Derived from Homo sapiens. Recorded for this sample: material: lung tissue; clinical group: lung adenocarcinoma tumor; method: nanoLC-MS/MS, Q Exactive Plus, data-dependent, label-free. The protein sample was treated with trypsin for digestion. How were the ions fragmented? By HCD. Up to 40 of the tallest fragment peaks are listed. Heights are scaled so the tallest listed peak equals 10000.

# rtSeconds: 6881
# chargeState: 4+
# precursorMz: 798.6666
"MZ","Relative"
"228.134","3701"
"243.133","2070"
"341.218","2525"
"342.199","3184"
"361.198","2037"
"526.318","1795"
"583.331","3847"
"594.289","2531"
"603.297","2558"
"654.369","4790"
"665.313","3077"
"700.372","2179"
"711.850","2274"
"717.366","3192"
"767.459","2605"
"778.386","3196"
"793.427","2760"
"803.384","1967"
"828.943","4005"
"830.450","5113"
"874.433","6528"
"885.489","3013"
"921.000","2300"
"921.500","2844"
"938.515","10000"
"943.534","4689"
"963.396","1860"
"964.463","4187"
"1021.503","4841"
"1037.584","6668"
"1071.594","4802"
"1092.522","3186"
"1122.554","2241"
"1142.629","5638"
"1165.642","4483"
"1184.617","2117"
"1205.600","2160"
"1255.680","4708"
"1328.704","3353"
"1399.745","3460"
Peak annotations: 583.33 y5 | 654.37 y6 +A | 767.46 y7 +L | 938.52 y9 +GN | 1037.58 y10 +V | 1165.64 y11 +Q | 1328.70 y12 +Y | 1399.75 y13 +A | 700.37 y13++ | 793.43 y15++ +SV | 828.94 y16++ +A | 885.49 y17++ +L | 921.00 y18++ +A | 874.43 b8 | 1021.50 b9 +F | 1122.55 b10 +T | 711.85 b13++ +TQA | 921.50 y9-NH3 | 1205.60 b11-H2O | 603.30 b11-H2O++ | 228.13 int. QV | 243.13 int. LE
Candidates: {"KALEETMAFTTQALASVAYQVGNLAGHTLR": "confident, 99%"}
Modifications: none
Mass error: -2.3 ppm
Share of listed intensity explained: 58%
Precursor neutral mass: 3190.637 Da
Further peaks fit a co-eluting peptide: VLELAQLLDQIWR (2+), giving 361.20 y2 | 717.37 y5 | 830.45 y6 | 943.53 y7 | 1071.59 y8 | 1142.63 y9